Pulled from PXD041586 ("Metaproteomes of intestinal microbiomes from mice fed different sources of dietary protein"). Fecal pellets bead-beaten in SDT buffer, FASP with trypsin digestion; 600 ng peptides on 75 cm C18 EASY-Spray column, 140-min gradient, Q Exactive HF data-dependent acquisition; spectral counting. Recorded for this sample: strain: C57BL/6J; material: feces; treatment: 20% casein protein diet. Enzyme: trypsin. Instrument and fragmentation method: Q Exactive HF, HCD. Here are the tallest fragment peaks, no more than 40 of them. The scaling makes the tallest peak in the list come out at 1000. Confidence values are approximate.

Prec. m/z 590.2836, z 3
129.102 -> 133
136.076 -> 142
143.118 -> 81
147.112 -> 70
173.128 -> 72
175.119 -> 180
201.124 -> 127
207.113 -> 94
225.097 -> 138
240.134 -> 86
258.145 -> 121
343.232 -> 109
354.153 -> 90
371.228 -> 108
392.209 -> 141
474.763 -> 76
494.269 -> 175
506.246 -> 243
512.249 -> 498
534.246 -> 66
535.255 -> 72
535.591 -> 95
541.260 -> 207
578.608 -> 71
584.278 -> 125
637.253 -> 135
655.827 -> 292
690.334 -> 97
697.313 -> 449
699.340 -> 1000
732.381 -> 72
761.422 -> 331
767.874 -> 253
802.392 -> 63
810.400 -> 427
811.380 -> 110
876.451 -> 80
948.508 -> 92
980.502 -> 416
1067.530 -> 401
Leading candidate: FSHSGNQLDGPITAFR, carrying a sodium ion in place of a proton (+21.982 Da) at an undetermined site
Estimated confidence: 0.40
Competing matches: something unlisted (0.60)
Observed mass: 1767.829 Da
What each peak is: y1 = 175.119, y4 = 494.269, y7 = 761.422, y12(2+) = 655.827, y13(2+) = 699.340, y14(2+) = 767.874, y14(3+) = 512.249, y15(2+) = 811.380, y15(3+) = 541.260, y13-H2O(2+) = 690.334, y15-H2O(2+) = 802.392, b3-H2O = 354.153, a2 = 207.113, parent-H2O(3+) = 584.278